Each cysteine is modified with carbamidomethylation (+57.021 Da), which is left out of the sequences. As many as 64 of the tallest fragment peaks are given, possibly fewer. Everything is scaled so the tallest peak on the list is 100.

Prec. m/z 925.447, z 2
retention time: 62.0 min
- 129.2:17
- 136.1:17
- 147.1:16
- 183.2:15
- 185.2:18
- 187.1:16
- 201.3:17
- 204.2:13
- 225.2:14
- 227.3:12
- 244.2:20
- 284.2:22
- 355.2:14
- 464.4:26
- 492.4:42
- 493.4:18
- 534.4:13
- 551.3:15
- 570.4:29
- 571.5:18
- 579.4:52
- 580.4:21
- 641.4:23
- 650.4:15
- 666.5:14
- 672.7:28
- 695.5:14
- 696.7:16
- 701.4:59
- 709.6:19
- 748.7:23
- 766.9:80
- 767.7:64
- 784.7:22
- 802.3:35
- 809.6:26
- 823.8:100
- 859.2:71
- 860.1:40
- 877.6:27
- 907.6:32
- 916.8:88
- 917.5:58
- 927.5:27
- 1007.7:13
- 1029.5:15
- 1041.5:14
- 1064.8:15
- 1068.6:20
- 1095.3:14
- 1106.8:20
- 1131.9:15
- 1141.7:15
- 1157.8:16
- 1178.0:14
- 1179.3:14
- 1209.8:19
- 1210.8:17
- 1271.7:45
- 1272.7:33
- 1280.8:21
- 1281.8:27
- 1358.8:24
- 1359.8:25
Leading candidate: IGIAHSPAWFEAHDLAD - secure, 99%
Molecular formula: C85H120N22O25
Calculated monoisotopic mass: 1848.8795 Da
Share of listed intensity explained: 51%
Cleavages seen: 11 of 16
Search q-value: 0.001
Specificity: one end was not made by the enzyme
Order not shown by the fragments: I1-I3, P7-W9, F10-E11
Marked peaks:
* 823.8 = b15(2+)
* 916.8 = p-H2O(2+)
* 766.9 = b14(2+)
* 859.2 = b16(2+)
* 917.5 = y8
* 579.4 = b6
* 1271.7 = y11
* 492.4 = b5
* 1272.7 = y11 M+1
* 570.4 = y5
* 464.4 = a5
* 1359.8 = y12 M+1
* 1358.8 = y12
* 641.4 = y6
* 748.7 = y13(2+)
* 284.2 = b3
* 1280.8 = b12
* 580.4 = b6 M+1
* 1209.8 = b11
* 709.6 = b13(2+)
* 493.4 = b5 M+1
* 1210.8 = b11 M+1
* 355.2 = b4

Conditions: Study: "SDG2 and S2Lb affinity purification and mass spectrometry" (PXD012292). The sample under study is from Arabidopsis thaliana. Peptides were generated by digestion with trypsin. These spectra were measured on Orbitrap Fusion. MS2 resolution: low (0.5 m/z tolerance).